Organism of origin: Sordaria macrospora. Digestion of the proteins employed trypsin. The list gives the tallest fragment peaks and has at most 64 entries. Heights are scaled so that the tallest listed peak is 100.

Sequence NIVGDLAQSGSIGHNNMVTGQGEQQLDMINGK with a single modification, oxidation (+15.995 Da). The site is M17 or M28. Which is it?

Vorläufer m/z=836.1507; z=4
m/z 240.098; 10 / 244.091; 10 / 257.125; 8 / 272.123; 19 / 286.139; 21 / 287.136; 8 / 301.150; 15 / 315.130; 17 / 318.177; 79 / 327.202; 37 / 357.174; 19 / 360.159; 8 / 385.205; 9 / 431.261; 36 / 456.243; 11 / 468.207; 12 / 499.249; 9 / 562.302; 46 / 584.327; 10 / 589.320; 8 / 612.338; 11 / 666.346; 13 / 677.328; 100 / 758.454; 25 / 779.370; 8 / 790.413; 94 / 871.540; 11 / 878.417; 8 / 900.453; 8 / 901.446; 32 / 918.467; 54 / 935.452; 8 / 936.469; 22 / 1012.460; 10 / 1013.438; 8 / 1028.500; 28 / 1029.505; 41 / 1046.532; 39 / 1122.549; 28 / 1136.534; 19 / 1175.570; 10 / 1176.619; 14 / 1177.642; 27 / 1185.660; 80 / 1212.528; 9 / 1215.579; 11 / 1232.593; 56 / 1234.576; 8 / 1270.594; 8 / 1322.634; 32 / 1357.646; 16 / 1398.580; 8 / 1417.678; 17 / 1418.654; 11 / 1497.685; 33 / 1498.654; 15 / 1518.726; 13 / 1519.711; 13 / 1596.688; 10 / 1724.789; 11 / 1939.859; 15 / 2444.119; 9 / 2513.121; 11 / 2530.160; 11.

M17 accounts for y6 at 677.328, y7 at 790.413 and y11 at 1232.593, which M28 cannot do. So it is M17: NIVGDLAQSGSIGHNNM[Oxidation]VTGQGEQQLDMINGK.

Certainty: 99%
Peaks accounted for: {"y6": 677.328, "y7": 790.413, "y3": 318.177, "y11": 1232.593, "y8": 918.467, "y5": 562.302, "y9-NH3": 1029.505, "y9": 1046.532, "b3": 327.202, "y4": 431.261, "y8-NH3": 901.446, "int(GDL)": 286.139, "int(VGD)": 272.123, "int(QLD)": 357.174, "int(QGE)": 315.130, "y13": 1417.678, "y3-NH3": 301.150, "b7-NH3": 666.346, "y14": 1518.726, "b17": 1724.789, "y11-NH3": 1215.579, "b6": 612.338, "y24-H2O": 2513.121, "y10": 1175.570, "b5": 499.249, "int(IVGD)": 385.205, "y23": 2444.119, "y8-H2O": 900.453, "int(QQ)": 257.125, "y30++++": 779.370, "int(AQS)": 287.136, "int(LDM)": 360.159}